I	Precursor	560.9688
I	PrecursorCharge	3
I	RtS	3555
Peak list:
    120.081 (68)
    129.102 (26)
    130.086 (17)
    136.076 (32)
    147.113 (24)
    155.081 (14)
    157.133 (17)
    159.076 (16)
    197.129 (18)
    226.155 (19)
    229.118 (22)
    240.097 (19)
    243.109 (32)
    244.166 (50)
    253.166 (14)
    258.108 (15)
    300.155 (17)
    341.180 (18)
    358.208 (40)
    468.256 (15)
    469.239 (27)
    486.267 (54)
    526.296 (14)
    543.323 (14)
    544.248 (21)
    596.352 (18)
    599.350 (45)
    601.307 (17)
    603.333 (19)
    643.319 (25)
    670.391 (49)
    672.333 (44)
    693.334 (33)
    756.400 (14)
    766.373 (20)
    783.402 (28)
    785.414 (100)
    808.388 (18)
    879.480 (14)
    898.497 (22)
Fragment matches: {"147.113": "y(1)", "244.166": "y(2)", "358.208": "y(3)", "486.267": "y(4)", "599.350": "y(5)", "670.391": "y(6)", "785.414": "y(7)", "898.497": "y(8)", "526.296": "b(5)", "783.402": "b(7)", "129.102": "y(1)-H2O", "130.086": "y(1)-NH3", "226.155": "y(2)-H2O", "341.180": "y(3)-NH3", "468.256": "y(4)-H2O", "469.239": "y(4)-NH3", "766.373": "b(7)-NH3", "229.118": "int(ID)", "240.097": "int(QE-H2O)", "243.109": "int(NQ)", "258.108": "int(QE)", "300.155": "int(IDA)"}
Sequence: IGLNQQEIDAIQNPK
Certainty: 99%
Modified residues: none; Chemical formula: C72H121N21O25; Calculated monoisotopic mass: 1679.8842 Da; Cleavages seen: 9 of 14; Organism: Helicobacter pylori; Precursor neutral mass: 1679.885 Da

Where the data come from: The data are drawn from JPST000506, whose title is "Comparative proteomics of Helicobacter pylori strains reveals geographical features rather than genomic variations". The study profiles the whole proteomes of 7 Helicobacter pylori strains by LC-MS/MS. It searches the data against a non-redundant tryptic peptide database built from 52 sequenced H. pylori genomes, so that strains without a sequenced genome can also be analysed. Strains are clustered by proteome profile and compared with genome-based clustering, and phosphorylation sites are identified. Sample conditions: organism: Helicobacter pylori. enzyme=trypsin.